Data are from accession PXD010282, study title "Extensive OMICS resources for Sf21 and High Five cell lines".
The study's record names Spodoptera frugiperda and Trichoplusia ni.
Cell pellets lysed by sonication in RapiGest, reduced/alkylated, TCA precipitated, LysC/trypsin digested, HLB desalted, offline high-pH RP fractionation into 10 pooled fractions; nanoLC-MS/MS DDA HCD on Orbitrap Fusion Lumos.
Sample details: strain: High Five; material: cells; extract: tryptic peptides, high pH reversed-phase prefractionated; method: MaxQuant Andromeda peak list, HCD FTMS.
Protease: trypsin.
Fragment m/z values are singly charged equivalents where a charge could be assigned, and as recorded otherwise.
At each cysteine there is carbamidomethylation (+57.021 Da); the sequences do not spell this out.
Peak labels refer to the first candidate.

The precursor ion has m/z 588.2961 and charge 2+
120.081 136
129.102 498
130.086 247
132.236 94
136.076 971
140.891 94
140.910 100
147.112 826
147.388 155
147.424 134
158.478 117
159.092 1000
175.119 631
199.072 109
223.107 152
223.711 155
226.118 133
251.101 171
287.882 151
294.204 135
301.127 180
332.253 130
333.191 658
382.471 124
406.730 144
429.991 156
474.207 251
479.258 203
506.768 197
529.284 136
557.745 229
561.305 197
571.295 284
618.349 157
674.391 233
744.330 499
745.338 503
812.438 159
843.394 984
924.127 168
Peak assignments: 129.102 y_1-H2O+; 130.086 y_1-NH3+; 136.076 imm(Y); 147.112 y_1+; 159.092 imm(W); 223.107 a_2+; 251.101 b_2+; 333.191 y_2+; 479.258 internal-HLEV; 506.768 y_8++; 561.305 y_4+; 674.391 y_5+; 744.330 b_6+; 843.394 b_7+
Hits:
  YSNHLEVWK: secure, 99%
Mods: none
Molecular formula: C55H78N14O15
Bonds covered: 7 of 8
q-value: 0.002